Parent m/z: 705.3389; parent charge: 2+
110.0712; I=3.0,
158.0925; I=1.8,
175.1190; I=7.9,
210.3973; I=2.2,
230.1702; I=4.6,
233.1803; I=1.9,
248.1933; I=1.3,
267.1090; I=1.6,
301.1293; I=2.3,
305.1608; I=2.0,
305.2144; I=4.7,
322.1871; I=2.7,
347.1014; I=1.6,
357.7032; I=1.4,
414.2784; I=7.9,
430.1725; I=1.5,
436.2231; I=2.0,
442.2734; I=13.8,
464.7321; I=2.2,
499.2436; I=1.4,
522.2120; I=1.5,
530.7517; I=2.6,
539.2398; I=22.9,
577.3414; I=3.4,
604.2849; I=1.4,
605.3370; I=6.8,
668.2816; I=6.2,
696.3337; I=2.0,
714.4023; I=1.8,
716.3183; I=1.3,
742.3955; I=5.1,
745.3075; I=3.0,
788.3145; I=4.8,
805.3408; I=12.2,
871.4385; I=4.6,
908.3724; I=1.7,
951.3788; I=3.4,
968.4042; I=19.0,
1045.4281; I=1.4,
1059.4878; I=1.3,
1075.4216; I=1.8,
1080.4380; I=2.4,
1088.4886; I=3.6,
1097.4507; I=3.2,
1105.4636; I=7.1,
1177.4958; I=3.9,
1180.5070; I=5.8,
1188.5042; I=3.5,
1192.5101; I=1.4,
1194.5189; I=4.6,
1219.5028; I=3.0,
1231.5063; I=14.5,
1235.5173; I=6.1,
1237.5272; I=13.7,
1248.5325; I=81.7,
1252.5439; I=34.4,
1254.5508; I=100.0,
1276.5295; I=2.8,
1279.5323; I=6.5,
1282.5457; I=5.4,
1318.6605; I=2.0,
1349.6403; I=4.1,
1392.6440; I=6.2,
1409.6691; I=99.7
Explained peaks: 175.1190: y1 +R, 322.1871: y2 +F, 539.2398: y4 +GC[Carbamidomethyl], 668.2816: y5 +E, 805.3408: y6 +H, 968.4042: y7 +Y, 442.2734: b1 +[TMTpro]-H, 605.3370: b2 +Y, 742.3955: b3 +H, 871.4385: b4 +E, 436.2231: b4^2, 464.7321: b5^2 +G, 1088.4886: b6 +C[Carbamidomethyl], 158.0925: y1-NH3, 305.1608: y2-NH3, 522.2120: y4-NH3, 788.3145: y6-NH3, 951.3788: y7-NH3, 414.2784: a1, 577.3414: a2, 714.4023: a3, 696.3337: prec-H2O^2, 1409.6691: prec, 347.1014: internal EGC[Carbamidomethyl], 430.1725: internal YHE, 110.0712: imm H, 305.2144: cleaved tag
Possible identities: {"[TMTpro]-HYHEGC[Carbamidomethyl]FR": 0.99}
Modified residues: a TMTpro tag on the N-terminus and carbamidomethylation on C6; Theoretical neutral mass: 1408.6631 Da; Precursor error: +0.1 ppm; Bond coverage: 7 of 7; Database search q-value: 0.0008; Protein match: Four and a half LIM domains protein 3 (FHL3, A0A9F5IWJ6); Protein positions: 60-67; Precursor neutral mass: 1408.663 Da; Order taken from the database: none

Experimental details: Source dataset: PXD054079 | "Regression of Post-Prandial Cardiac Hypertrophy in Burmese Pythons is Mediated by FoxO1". In terms of species, the sample is from Python bivittatus. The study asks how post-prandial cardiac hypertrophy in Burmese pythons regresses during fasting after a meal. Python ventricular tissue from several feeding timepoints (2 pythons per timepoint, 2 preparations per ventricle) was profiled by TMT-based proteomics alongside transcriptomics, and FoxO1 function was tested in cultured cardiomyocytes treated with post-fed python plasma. The sample: material: heart ventricle tissue; mixed: pooled feeding timepoints (TMT multiplex). Proteolytic enzyme: trypsin. The instrument used was Q Exactive HF-X. Fragments with a clear isotope pattern were recalculated as singly charged ions.